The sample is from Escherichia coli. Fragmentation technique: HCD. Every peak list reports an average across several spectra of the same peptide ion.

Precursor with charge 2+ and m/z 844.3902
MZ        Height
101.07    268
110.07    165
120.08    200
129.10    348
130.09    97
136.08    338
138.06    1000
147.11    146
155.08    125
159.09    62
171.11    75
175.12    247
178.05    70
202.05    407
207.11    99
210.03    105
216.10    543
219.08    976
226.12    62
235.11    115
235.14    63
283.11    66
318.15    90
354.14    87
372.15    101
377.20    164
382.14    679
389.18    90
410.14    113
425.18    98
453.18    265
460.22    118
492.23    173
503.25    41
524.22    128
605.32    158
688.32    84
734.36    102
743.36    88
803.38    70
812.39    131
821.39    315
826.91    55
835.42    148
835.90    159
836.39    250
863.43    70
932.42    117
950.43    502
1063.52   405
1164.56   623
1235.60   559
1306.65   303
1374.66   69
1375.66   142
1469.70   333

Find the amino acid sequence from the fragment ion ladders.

The precursor has m/z 844.3902 and charge 2+, which gives a neutral mass of 1686.766 Da.

In the y series, reading runs from the C-terminus and begins at water plus a proton (19.018):
y1 147.11: +128.09 = K
y3 377.20: +230.09 = a gap that fits E + T, or M + V (order open)
y4 492.23: +115.03 = D
y5 605.32: +113.09 = L/I
y6 734.36: +129.04 = E
y7 821.39: +87.03 = S
y8 950.43: +129.04 = E
y9 1063.52: +113.09 = L/I
y10 1164.56: +101.04 = T
y11 1235.60: +71.04 = A
y12 1306.65: +71.05 = A
y13 1469.70: +163.05 = Y
MH+ minus the last y ion: 218.07 = a gap that fits A + M(+15.99), or M + S (order open)

With a proton (1.007) as the starting point, the b ladder from the N-terminus reads:
b2 219.08: +218.07 = a gap that fits A + M(+15.99), or M + S (order open)
b3 382.14: +163.06 = Y
b4 453.18: +71.04 = A
b5 524.22: +71.04 = A

These singly charged ions give only part of the sequence: {218.07}YAATLESELD{230.09}K. I and L are not distinguished.

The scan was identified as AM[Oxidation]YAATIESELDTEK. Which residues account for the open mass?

- AM[Oxidation]: calculated 218.073, observed 218.07
- TE: calculated 230.090, observed 230.09
Total: 1686.766 Da calculated, 1686.766 Da from the precursor.

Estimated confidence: firm, 99%
Ions assigned: 219.08 = b2, 382.14 = b3, 1164.56 = y10, 1235.60 = y11, 950.43 = y8, 1063.52 = y9, 129.10 = y1-18, 136.08 = imm. Y, 1469.70 = y13, 821.39 = y7, 1306.65 = y12, 453.18 = b4, 492.23 = y4, 377.20 = y3, 605.32 = y5, 147.11 = y1, 812.39 = precursor-64^2, 524.22 = b5, 155.08 = b2-64, 460.22 = b5-64, 932.42 = y8-18, 235.11 = YA internal, 734.36 = y6, 207.11 = YA-28 internal, 425.18 = a4, 130.09 = y1-17, 318.15 = b3-64, 389.18 = b4-64, 354.14 = a3, 803.38 = y7-18